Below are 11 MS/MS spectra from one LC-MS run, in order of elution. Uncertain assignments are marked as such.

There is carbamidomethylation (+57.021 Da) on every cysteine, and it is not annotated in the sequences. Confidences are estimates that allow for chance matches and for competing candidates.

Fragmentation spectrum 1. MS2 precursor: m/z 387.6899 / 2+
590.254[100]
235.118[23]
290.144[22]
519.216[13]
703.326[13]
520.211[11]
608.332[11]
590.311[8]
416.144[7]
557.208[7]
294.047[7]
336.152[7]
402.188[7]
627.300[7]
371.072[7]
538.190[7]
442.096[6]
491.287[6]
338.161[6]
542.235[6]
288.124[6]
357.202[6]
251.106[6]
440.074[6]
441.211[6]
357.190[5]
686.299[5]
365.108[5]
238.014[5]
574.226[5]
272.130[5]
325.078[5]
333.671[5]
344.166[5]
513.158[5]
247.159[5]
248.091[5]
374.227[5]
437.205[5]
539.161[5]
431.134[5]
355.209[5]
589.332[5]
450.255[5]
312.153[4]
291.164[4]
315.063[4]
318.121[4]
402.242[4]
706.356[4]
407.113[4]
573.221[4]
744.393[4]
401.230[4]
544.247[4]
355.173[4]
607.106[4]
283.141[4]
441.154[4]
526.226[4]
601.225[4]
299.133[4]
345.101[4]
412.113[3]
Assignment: ALANDDR (prob. 95%)
Calculated mass: 773.3668 Da; Precursor error: -2.0 ppm; Bonds covered: 4 of 6; Protein: 2-polyprenylphenol 6-hydroxylase accessory protein ubiB (CCNA_03421, A0A0H3CD82); Organism: Caulobacter vibrioides; Measured neutral mass: 773.365 Da
Assigned peaks:
y4-H2O++: 251.11
y2-H2O+: 272.13
y2+: 290.14
NDD internal: 345.10
ANDD internal: 416.14
y4+: 519.22
y5-NH3+: 573.22
y5+: 590.25
y6-NH3+: 686.30
y6+: 703.33

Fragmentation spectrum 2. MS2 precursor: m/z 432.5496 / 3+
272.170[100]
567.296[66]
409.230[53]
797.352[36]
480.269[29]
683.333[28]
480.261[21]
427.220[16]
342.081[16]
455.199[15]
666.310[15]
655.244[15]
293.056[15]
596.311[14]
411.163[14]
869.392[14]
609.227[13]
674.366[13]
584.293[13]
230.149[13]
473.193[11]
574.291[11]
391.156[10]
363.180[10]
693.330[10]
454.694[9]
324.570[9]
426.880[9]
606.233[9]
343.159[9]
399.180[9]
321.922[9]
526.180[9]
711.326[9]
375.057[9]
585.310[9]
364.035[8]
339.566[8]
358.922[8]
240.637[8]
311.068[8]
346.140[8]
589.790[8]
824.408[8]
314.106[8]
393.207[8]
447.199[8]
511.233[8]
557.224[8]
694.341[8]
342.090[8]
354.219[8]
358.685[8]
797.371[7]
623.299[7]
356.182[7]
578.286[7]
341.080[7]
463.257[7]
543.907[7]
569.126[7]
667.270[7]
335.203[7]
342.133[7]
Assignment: QKLEDDSAHPR (prob. 99%)
Calculated mass: 1294.6266 Da; Precursor error: +0.3 ppm; Bonds covered: 6 of 10; Protein: Two-component response regulator kdpE (kdpE, A0A0H3C8M3); Organism: Caulobacter vibrioides; Measured neutral mass: 1294.627 Da
Assigned peaks:
y4++: 240.64
y2+: 272.17
y7++: 399.18
y3+: 409.23
DSAH internal: 411.16
precursor-NH3+++: 426.88
y8-H2O++: 454.69
y4+: 480.27
y9-H2O++: 511.23
y5+: 567.30
y10++: 584.29
b5-H2O+: 596.31
b6-H2O+: 711.33
y7+: 797.35
b8-H2O+: 869.39

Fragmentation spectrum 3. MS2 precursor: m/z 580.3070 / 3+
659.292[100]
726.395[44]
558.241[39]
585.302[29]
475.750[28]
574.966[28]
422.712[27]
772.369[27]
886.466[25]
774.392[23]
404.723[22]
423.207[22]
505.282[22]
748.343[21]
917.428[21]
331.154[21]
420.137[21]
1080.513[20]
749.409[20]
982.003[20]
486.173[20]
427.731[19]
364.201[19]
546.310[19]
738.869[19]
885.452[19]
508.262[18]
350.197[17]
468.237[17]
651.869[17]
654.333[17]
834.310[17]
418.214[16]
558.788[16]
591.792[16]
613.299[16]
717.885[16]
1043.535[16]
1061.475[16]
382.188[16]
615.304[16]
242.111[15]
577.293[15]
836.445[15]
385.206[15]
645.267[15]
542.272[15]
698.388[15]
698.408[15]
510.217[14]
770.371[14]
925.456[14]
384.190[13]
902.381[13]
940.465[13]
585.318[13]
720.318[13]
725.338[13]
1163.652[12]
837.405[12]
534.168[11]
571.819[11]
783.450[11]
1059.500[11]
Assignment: QREQALQLLTHDMR (prob. 99%)
Calculated mass: 1737.8944 Da; Precursor error: +2.7 ppm; Bonds covered: 7 of 13; Protein: histidine kinase (CCNA_03436, A0A0H3CBK8); Organism: Caulobacter vibrioides; Measured neutral mass: 1737.899 Da
Assigned peaks:
b7++: 427.73
b8-NH3++: 475.75
b4+: 542.27
y4+: 558.24
b5+: 613.30
y5+: 659.29
a6+: 698.39
b6+: 726.40
y6+: 772.37
b13-NH3++: 774.39
b7-H2O+: 836.45
b7-NH3+: 837.41
y7+: 885.45
b10-H2O+: 1163.65

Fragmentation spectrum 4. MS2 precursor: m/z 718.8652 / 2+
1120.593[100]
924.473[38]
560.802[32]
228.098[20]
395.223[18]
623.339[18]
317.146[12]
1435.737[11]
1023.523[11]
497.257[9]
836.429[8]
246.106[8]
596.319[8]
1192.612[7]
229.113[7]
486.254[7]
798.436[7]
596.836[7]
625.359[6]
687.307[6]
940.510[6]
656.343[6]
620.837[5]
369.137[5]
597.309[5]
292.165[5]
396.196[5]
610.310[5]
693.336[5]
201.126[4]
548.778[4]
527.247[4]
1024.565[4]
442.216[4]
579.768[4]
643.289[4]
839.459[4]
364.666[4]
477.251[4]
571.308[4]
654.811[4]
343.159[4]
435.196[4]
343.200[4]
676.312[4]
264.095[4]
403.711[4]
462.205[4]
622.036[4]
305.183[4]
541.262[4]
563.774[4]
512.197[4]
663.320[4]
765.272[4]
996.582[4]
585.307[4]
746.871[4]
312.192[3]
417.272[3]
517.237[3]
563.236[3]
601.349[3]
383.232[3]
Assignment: SSAAPVSVDLDTFK (prob. 90%)
Calculated mass: 1435.7195 Da; Precursor error: -2.5 ppm; Bonds covered: 6 of 13; Protein: Translocation and assembly module TamB C-terminal domain-containing protein (CCNA_01676, A0A0H3C8I6); Organism: Caulobacter vibrioides; Measured neutral mass: 1435.716 Da
Assigned peaks:
b3-H2O+: 228.10
b3+: 246.11
b4+: 317.15
PVSV internal: 383.23
y3+: 395.22
b5-H2O+: 396.20
y10++: 560.80
y11++: 596.32
y5+: 623.34
y8+: 924.47
y9+: 1023.52
y10+: 1120.59

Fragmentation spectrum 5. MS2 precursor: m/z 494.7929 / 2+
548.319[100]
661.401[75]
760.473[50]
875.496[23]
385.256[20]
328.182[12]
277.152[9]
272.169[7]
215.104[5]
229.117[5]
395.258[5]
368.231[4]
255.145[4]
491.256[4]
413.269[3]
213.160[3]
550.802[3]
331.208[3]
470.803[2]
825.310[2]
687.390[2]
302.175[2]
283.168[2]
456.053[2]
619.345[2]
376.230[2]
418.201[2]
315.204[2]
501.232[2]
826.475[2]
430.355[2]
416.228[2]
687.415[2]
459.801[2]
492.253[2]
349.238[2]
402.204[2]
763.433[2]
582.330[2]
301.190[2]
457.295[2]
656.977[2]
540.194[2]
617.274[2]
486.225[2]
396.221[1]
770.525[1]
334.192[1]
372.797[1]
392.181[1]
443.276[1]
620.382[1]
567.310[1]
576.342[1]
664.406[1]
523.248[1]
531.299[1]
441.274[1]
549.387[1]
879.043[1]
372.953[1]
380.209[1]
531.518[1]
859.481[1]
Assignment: IDVTTGRVK (prob. 60%)
Measured neutral mass: 987.571 Da
Assigned peaks:
DV internal: 215.10
b2+: 229.12
y5-NH3++: 272.17
b3+: 328.18
y6++: 331.21
y3-NH3+: 385.26
TTGR internal: 416.23
y6+: 661.40
y7+: 760.47
y8+: 875.50

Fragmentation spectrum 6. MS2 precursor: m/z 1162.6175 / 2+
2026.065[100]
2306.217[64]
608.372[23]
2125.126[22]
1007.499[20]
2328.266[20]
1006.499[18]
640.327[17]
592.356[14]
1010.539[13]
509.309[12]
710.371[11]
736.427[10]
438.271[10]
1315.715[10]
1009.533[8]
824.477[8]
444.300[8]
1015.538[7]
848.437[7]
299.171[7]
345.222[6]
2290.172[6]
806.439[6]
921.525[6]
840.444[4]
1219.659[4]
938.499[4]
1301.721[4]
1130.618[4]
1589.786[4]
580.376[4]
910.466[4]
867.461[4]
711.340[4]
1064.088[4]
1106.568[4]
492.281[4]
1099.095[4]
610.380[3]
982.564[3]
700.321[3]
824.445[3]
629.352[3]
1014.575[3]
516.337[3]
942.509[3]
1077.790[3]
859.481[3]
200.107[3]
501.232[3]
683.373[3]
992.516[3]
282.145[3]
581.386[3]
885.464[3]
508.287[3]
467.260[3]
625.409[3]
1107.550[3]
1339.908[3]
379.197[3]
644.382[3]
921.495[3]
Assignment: QAVPLVQSDAPLVGTGM(+15.99)EAVVAR (prob. 99%)
Calculated mass: 2323.2206 Da; Precursor error: -0.1 ppm; Bonds covered: 14 of 22; Protein: DNA-directed RNA polymerase subunit beta (rpoB, B8GZW7); Organism: Caulobacter vibrioides; Measured neutral mass: 2323.220 Da
Assigned peaks:
b3-NH3+: 282.15
b3+: 299.17
y3+: 345.22
b4-NH3+: 379.20
PLVQ internal: 438.27
y4+: 444.30
b5-NH3+: 492.28
b5+: 509.31
b6+: 608.37
PLVQSD internal: 640.33
y6+: 644.38
b7+: 736.43
b8-NH3+: 806.44
y8+: 848.44
b9+: 938.50
b10-NH3+: 992.52
y10+: 1006.50
y10+ M+1: 1007.50
b10+: 1009.53
b11+: 1106.57
precursor-CH4SO++: 1130.62
b12+: 1219.66
b13-NH3+: 1301.72
y13+: 1315.72
y20+: 2026.07
y21+: 2125.13

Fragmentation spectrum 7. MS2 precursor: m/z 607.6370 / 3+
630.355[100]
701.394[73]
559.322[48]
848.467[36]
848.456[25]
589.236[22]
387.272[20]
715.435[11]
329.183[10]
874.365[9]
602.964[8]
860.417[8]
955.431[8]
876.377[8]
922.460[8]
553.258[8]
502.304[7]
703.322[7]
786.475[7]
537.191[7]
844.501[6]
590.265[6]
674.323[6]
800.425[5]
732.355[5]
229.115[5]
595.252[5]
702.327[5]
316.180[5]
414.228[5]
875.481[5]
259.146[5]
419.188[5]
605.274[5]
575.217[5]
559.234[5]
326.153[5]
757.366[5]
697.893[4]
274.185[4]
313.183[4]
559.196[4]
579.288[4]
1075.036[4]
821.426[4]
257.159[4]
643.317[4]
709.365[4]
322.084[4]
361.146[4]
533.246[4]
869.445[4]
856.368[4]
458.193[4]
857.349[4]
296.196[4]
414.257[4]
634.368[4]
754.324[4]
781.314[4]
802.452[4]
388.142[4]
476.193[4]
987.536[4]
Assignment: NQMTNLDGVFAAGDIVR (prob. 99%)
Calculated mass: 1819.8887 Da; Precursor error: +0.3 ppm; Bonds covered: 10 of 16; Protein: Glutamate synthase (NADPH) small chain GltD (gltD, A0A0H3CCY2); Organism: Caulobacter vibrioides; Measured neutral mass: 1819.889 Da
Assigned peaks:
y2-NH3+: 257.16
y2+: 274.19
TNL internal: 329.18
y3+: 387.27
y4+: 502.30
y5+: 559.32
b5+: 589.24
y6+: 630.36
y7+: 701.39
b6+: 702.33
y8+: 848.47
b8-H2O+: 856.37
b8-NH3+: 857.35
b8+: 874.37
b9-H2O+: 955.43
y10-NH3+: 987.54

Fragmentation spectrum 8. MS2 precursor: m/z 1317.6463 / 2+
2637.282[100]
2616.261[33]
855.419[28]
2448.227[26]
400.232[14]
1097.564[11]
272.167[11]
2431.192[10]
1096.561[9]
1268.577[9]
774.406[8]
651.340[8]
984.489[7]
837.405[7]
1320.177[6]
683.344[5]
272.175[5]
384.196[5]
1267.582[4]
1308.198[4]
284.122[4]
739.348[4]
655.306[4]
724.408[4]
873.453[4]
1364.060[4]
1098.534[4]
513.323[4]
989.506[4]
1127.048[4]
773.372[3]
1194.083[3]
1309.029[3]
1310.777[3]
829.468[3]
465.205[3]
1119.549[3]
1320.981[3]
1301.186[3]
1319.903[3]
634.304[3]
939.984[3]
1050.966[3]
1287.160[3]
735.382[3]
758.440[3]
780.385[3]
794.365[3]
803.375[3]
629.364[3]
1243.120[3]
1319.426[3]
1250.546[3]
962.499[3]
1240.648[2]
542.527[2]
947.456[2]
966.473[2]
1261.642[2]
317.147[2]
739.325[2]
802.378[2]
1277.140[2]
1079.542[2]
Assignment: DAPVGTNTVGAISAINDTYM(+15.99)NLQPR (prob. 90%)
Calculated mass: 2633.2755 Da; Precursor error: +1.0 ppm; Bonds covered: 11 of 24; Protein: TonB-dependent outer membrane receptor (CCNA_01034, A0A0H3C8G9); Organism: Caulobacter vibrioides; Measured neutral mass: 2633.278 Da
Assigned peaks:
y2+: 272.18
b3+: 284.12
TNT internal: 317.15
y3+: 400.23
y4+: 513.32
b7+: 655.31
b8-NH3+: 739.33
y6+: 774.41
b9-H2O+: 837.41
b9+: 855.42
y17++: 939.98
b12-NH3+: 1079.54
b12+: 1096.56
b12+ M+1: 1097.56
y10-NH3+: 1250.55
y10+: 1267.58
y23-NH3+: 2431.19
y23+: 2448.23

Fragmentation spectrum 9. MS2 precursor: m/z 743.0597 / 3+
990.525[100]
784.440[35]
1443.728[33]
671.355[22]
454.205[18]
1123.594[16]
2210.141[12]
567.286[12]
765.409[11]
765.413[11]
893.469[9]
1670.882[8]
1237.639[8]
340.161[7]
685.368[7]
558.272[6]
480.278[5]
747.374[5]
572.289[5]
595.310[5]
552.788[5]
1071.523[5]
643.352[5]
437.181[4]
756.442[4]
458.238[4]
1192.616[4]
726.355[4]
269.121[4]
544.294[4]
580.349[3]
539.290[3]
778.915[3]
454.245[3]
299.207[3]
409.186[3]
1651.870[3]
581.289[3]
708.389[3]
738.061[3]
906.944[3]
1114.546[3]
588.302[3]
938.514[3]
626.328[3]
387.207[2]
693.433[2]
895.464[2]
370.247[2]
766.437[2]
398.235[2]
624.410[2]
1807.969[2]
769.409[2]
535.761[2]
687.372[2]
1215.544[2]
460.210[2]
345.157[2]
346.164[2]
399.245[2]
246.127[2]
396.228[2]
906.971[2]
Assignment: VGGLACILPGNANPGAGLDAYVK (prob. 99%)
Calculated mass: 2226.1467 Da; Precursor error: +4.7 ppm; Bonds covered: 13 of 22; Protein: Uncharacterized protein (CCNA_00398, A0A0H3C6R0); Organism: Caulobacter vibrioides; Measured neutral mass: 2226.157 Da
Assigned peaks:
PGNA internal: 340.16
LAC internal: 345.16
a5+: 370.25
CIL internal: 387.21
b5+: 398.24
PGNAN internal: 454.21
y4+: 480.28
y11++: 552.79
b6+: 558.27
y12++: 588.30
y5+: 595.31
b7+: 671.36
y6+: 708.39
a8+: 756.44
y7+: 765.41
b8-H2O+: 766.44
y16++: 778.92
b8+: 784.44
y9+: 893.47
y18-NH3++: 906.94
b10+: 938.51
y10+: 990.53
b12+: 1123.59
b13+: 1237.64
y15+: 1443.73
y17-H2O+: 1651.87

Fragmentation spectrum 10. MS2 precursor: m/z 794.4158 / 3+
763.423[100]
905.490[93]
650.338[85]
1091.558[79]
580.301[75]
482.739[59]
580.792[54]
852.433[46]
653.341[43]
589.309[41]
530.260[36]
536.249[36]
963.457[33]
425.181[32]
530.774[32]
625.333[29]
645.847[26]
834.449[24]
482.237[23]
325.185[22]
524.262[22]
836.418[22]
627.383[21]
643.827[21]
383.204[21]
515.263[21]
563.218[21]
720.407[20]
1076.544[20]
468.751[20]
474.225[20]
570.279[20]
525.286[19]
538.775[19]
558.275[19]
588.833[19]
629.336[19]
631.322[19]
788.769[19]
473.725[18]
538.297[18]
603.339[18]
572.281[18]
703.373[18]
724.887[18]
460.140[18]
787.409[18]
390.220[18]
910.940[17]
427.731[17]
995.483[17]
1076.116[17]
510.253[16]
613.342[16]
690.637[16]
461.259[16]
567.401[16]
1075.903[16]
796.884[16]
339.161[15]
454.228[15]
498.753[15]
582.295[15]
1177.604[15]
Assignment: YFNKPANQLTIGEAALLAGMMK (prob. 90%)
Calculated mass: 2380.2283 Da; Precursor error: -1.1 ppm; Bonds covered: 9 of 21; Protein: Multimodular transpeptidase-transglycosylase PbpX (pbpX, A0A0H3C6C5); Organism: Caulobacter vibrioides; Measured neutral mass: 2380.226 Da
Assigned peaks:
b3+: 425.18
b8-NH3++: 473.73
b8-NH3++ M+1: 474.23
b8++: 482.24
b9-NH3++: 530.26
b4-NH3+: 536.25
b9++: 538.78
b10-H2O++: 580.30
b10-NH3++: 580.79
b10++: 589.31
PANQLT internal: 625.33
b11++: 645.85
b5+: 650.34
y13++: 653.34
y7+: 763.42
y8+: 834.45
y9+: 905.49
b8+: 963.46
b9+: 1076.54
y11+: 1091.56
b10+: 1177.60

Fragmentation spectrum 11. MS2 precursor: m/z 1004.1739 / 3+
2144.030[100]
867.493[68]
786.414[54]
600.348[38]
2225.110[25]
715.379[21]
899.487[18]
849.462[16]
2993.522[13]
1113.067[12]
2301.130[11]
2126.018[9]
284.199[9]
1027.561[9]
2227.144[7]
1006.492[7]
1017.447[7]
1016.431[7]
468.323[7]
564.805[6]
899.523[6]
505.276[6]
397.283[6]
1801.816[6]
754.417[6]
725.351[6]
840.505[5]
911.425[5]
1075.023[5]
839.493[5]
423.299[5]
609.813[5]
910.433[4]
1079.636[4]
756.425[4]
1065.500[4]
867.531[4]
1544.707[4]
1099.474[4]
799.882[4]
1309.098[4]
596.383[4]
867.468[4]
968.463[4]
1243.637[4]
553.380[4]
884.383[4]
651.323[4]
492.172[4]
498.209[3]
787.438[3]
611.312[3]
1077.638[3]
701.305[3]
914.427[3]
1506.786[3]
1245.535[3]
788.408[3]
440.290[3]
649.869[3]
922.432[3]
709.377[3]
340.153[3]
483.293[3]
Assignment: GLLIAQDGVPLNEADGFGDTQIADPLNTR (prob. 99%)
Calculated mass: 3009.5043 Da; Precursor error: -1.5 ppm; Bonds covered: 15 of 28; Protein: TonB dependent receptor (CCNA_03615, A0A0H3CDK2); Organism: Caulobacter vibrioides; Measured neutral mass: 3009.500 Da
Assigned peaks:
b3+: 284.20
b4+: 397.28
b5+: 468.32
y9-H2O++: 505.28
y10++: 564.81
b6+: 596.38
y5+: 600.35
y6+: 715.38
y7+: 786.41
b9+: 867.49
y8+: 899.49
y17++: 910.43
y9+: 1027.56
b11+: 1077.64
y21-H2O++: 1113.07
y11+: 1243.64
b15+: 1506.79
y17-H2O+: 1801.82
y20-H2O+: 2126.02
y20+: 2144.03
b22+: 2225.11

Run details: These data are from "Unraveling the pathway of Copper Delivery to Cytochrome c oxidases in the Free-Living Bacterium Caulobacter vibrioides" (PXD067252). The material is from Caulobacter vibrioides NA1000. Experimental condition: strain: NA1000; material: whole cells. Proteolytic enzyme: trypsin. The experiment used timsTOF Pro as its mass spectrometer.